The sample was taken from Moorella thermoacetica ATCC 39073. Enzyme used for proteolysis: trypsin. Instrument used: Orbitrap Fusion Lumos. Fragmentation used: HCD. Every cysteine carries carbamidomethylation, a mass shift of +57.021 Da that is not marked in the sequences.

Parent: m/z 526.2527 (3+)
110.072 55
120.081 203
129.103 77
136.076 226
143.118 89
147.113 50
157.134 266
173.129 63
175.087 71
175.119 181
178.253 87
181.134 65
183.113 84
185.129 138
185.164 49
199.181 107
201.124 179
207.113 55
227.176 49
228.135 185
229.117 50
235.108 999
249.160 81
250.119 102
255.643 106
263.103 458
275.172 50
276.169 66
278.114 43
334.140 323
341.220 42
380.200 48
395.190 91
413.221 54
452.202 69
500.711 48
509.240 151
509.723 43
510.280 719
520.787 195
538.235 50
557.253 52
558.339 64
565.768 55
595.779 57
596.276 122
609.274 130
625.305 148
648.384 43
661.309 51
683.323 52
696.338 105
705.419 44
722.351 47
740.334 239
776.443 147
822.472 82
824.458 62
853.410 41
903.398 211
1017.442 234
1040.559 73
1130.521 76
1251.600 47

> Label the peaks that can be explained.
110.072 → imm. H
120.081 → imm. F
136.076 → imm. Y
157.134 → internal-AI-CO
175.119 → y1
185.129 → internal-AI
199.181 → internal-IL-CO
227.176 → internal-IL
228.135 → internal-LN
235.108 → a2
250.119 → internal-NY-CO
255.643 → y4(2+)
263.103 → b2
276.169 → y2
278.114 → internal-NY
334.140 → b3
341.220 → internal-ILN
452.202 → y7(2+)
500.711 → y8-NH3(2+)
510.280 → y4
557.253 → y9-NH3(2+)
565.768 → y9(2+)
625.305 → y5
722.351 → y12-H2O(2+)
740.334 → y6
903.398 → y7
1017.442 → y8
1130.521 → y9

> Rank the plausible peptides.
{"DFAILNYDDPHTR": 0.99}

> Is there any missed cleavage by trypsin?
Missed sites: 0.

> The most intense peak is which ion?
m/z 235.108 is due to a2, that is, the first 2 residues (DF), charge 1+, minus CO.

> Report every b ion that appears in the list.
b2 and b3.